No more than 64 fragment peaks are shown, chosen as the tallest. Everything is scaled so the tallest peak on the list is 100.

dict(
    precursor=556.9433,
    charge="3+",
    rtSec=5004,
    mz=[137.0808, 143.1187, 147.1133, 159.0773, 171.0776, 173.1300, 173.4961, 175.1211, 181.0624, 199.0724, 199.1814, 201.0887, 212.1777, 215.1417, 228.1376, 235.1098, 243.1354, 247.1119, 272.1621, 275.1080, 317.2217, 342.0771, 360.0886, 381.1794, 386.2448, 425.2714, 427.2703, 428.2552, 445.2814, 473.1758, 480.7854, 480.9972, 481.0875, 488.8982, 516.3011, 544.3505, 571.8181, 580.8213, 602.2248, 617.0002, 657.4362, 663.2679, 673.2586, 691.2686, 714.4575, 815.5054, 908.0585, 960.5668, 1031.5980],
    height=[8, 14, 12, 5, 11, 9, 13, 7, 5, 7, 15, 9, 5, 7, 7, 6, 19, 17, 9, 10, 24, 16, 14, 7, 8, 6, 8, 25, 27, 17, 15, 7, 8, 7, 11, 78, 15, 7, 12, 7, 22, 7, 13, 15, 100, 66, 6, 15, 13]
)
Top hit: ESC[Carboxymethyl]LEAYTGIVQGLK
Estimated confidence: secure, 99%
Monoisotopic mass: 1667.8076 Da
Mass error: +0.3 ppm
Share of listed intensity explained: 78%
Protein match: Importin subunit beta-1 (Kpnb1, P70168)
Taxon: Mus musculus
Precursor neutral mass: 1667.808 Da
Order not fixed by the main ion series: E1-A6, G13-L14
Annotated peaks:
y1 147.1133
y3 317.2217
y4 445.2814
y5 544.3505
y6 657.4362
y7 714.4575
y8 815.5054
b6 691.2686
y4-H2O 427.2703
y4-NH3 428.2552
y9-H2O 960.5668
y9-H2O++ 480.7854
y10-H2O 1031.5980
y10-H2O++ 516.3011
y11-H2O++ 580.8213
b2-H2O 199.0724
b3-H2O 360.0886
b4-H2O 473.1758
b5-H2O 602.2248
b6-H2O 673.2586
a6 663.2679
internal-TG 159.0773
internal-EA 201.0887
internal-LE-CO 215.1417
internal-VQ 228.1376
internal-AY 235.1098
internal-LE 243.1354
internal-C[Carboxymethyl]L-CO 247.1119
internal-TGI 272.1621
internal-C[Carboxymethyl]L 275.1080

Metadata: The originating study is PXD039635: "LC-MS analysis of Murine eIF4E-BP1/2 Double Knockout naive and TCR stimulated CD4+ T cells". Material from Mus musculus was analysed. The sample: material: CD4+ T cells. Protein digestion was performed with trypsin. Which instrument? Orbitrap Fusion.